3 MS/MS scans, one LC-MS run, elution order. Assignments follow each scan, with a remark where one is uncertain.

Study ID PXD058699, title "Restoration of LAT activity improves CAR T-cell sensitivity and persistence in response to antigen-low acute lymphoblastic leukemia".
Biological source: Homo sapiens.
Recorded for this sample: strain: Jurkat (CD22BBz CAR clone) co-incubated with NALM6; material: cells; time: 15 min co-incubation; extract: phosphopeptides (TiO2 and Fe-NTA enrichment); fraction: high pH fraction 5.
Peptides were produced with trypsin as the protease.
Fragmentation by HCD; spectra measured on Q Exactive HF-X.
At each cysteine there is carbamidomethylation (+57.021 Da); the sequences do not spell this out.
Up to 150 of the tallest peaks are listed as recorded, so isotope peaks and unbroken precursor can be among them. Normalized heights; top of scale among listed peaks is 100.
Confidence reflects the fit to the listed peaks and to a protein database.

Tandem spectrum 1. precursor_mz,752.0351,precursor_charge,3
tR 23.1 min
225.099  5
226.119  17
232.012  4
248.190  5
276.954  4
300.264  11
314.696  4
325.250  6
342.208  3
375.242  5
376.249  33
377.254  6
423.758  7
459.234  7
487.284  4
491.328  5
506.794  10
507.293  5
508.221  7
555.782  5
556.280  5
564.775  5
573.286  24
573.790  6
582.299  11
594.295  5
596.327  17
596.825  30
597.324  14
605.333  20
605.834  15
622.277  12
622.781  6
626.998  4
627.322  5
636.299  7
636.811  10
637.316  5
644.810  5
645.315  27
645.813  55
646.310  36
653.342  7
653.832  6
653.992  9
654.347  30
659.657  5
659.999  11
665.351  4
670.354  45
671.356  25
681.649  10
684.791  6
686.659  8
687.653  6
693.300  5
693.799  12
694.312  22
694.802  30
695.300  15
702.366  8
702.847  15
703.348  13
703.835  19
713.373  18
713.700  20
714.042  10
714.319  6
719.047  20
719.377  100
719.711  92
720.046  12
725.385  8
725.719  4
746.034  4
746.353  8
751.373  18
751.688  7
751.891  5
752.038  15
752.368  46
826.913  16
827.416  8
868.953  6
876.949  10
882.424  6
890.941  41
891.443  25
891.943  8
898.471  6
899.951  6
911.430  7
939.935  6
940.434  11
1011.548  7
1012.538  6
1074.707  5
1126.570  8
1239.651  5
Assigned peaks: 719.38 (precursor-H3PO4+++), 719.71 (precursor-H3PO4+++ iso1), 890.94 (b15-H3PO4++), 376.25 (y3), 891.44 (b15-H3PO4++ iso1), 573.29 (b9-H3PO4++), 826.91 (b14-H3PO4++), 752.04 (precursor+++), 720.05 (precursor-H3PO4+++ iso2), 622.28 (b9++), 940.43 (b15++ iso1), 891.94 (b15-H3PO4++ iso2), 827.42 (b14-H3PO4++ iso1), 746.35 (precursor-NH3+++), 1126.57 (y10), 459.23 (b7-H3PO4++), 508.22 (b7++), 1011.55 (y9), 573.79 (b9-H3PO4++ iso1), 325.25 (b2), 898.47 (y8), 377.25 (y3 iso1), 939.94 (b15++), 622.78 (b9++ iso1), 491.33 (b4-H3PO4), 1239.65 (y11), 746.03 (precursor-H2O+++), 665.35 (b11-H3PO4++), 314.70 (b5-H3PO4++), 487.28 (y4-NH3)
Interpretation: R(+6.02)R(+6.02)PS(+79.97)HCELDLAEGHQPQK(+4.03)
Assignment confidence: 0.99
Other possibilities: none found
Modified residues: a heavy SILAC label on R1, a heavy SILAC label on R2, phosphorylation on S4 and a SILAC label on K18 | Mass error: +0.9 ppm | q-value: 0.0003

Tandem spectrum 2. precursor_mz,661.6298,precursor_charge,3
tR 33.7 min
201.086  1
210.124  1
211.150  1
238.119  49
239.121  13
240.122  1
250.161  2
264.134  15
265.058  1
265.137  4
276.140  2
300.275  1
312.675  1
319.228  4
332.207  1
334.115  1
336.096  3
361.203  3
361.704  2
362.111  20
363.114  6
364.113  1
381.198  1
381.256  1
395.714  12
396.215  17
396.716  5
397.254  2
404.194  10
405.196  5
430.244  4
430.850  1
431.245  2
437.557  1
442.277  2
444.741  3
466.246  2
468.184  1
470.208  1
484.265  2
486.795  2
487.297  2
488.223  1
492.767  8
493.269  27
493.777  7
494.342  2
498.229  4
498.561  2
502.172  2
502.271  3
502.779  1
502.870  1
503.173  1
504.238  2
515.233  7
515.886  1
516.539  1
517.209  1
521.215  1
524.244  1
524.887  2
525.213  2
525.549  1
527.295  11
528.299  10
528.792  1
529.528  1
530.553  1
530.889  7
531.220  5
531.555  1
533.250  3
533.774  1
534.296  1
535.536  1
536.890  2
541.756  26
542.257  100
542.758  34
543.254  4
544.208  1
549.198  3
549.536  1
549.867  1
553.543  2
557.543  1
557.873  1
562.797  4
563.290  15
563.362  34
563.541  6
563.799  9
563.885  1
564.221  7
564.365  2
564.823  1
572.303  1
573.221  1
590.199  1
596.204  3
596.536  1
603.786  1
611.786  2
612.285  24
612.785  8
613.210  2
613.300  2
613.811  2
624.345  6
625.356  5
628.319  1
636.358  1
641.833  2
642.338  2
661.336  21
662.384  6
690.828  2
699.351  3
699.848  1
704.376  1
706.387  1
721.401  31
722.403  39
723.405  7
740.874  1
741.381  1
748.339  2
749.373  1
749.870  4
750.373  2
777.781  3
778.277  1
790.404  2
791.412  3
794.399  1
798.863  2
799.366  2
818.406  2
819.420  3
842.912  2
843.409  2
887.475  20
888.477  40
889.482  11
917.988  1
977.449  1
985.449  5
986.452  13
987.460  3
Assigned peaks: 749.87 (y14-H3PO4++), 319.23 (y3), 699.35 (y13-H3PO4++), 798.86 (y14++), 750.37 (y14-H3PO4++ iso1), 642.34 (y12-H3PO4++ iso1), 843.41 (y15-H3PO4++ iso1), 641.83 (y12-H3PO4++), 842.91 (y15-H3PO4++), 799.37 (y14++ iso1), 690.83 (y12++), 748.34 (y13++), 201.09 (b2), 699.85 (y13-H3PO4++ iso1), 636.36 (y6), 488.22 (b4), 470.21 (b4-H2O)
Interpretation: EAWTDGR(+6.02)QS(+79.97)TESETPAK(+4.03)
Assignment confidence: 0.20
Other possibilities: EAWTDGR(+6.02)QST(+79.97)ESETPAK(+4.03) (confidence 0.20); EAWTDGR(+6.02)QSTES(+79.97)ETPAK(+4.03) (confidence 0.10); EAWTDGR(+6.02)QSTESET(+79.97)PAK(+4.03) (confidence 0.10)
The peaks do not settle the modification site.

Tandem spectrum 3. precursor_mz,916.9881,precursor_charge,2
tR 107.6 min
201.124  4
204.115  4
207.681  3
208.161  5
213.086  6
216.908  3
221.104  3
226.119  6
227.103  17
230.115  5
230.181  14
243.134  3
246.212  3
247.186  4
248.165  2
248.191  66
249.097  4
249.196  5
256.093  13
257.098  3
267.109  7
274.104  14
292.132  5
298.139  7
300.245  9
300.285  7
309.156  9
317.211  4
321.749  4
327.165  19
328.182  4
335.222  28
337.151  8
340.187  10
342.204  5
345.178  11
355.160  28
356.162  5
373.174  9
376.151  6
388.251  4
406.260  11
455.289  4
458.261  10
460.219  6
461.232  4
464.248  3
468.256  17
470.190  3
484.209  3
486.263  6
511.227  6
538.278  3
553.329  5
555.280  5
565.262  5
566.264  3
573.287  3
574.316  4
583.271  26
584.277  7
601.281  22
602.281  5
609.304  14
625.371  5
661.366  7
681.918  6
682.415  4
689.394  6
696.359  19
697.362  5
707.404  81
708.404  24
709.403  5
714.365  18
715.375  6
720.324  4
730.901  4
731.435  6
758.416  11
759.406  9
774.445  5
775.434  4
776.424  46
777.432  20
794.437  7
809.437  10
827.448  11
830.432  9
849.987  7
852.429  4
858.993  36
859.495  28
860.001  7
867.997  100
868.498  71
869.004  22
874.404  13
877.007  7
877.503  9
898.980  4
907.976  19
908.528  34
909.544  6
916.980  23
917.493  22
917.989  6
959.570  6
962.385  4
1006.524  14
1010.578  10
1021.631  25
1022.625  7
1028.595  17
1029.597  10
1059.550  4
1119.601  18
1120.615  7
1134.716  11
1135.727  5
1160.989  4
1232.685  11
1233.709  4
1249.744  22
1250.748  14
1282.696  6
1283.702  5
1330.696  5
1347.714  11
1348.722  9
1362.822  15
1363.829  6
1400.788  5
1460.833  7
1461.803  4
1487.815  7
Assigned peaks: 868.00 (precursor-H3PO4++), 707.40 (y7), 868.50 (precursor-H3PO4++ iso1), 248.19 (y2), 776.42 (y8-H3PO4), 355.16 (b4-H2O), 335.22 (y3), 583.27 (b6-H2O), 1021.63 (y10-H3PO4), 708.40 (y7 iso1), 916.98 (precursor++), 1249.74 (y12-H3PO4), 869.00 (precursor-H3PO4++ iso2), 601.28 (b6), 777.43 (y8-H3PO4 iso1), 907.98 (precursor-H2O++), 696.36 (b7-H2O), 1119.60 (y10), 714.37 (b7), 1028.60 (b10-H3PO4), 1362.82 (y13-H3PO4), 1250.75 (y12-H3PO4 iso1), 274.10 (b3), 1006.52 (y9), 230.18 (y2-H2O), 256.09 (b3-H2O), 874.40 (y8), 827.45 (b8), 1134.72 (y11-H3PO4), 1232.69 (y11), 1347.71 (y12), 406.26 (y4), 345.18 (a4), 809.44 (b8-H2O), 458.26 (a5), 1029.60 (b10-H3PO4 iso1), 373.17 (b4), 1348.72 (y12 iso1), 1487.82 (b15-H3PO4), 584.28 (b6-H2O iso1), 1120.62 (y10 iso1), 460.22 (int PGFAS), 681.92 (y13-H3PO4++), 689.39 (y7-H2O), 959.57 (b9), 486.26 (b5), 1363.83 (y13-H3PO4 iso1), 715.38 (b7 iso1), 553.33 (y5), 342.20 (int LDI), 1135.73 (y11-H3PO4 iso1), 697.36 (b7-H2O iso1), 249.20 (y2 iso1), 709.40 (y7 iso2), 555.28 (b10-NH3++), 1400.79 (b14-H3PO4), 625.37 (y12-H3PO4++), 356.16 (b4-H2O iso1), 602.28 (b6 iso1), 1330.70 (y12-NH3), 730.90 (y13++), 388.25 (y4-H2O), 682.42 (y13-H3PO4++ iso1), 455.29 (int LDIL), 317.21 (y3-H2O), 246.21 (int LK(+4.03)), 257.10 (b3-H2O iso1), 573.29 (a6)
Interpretation: EGSVLDILK(+4.03)S(+79.97)PGFASPK(+4.03)
Assignment confidence: 0.99
Other possibilities: none found
Modified residues: a SILAC label on K9, phosphorylation on S10 and a SILAC label on K17 | Mass error: +2.4 ppm | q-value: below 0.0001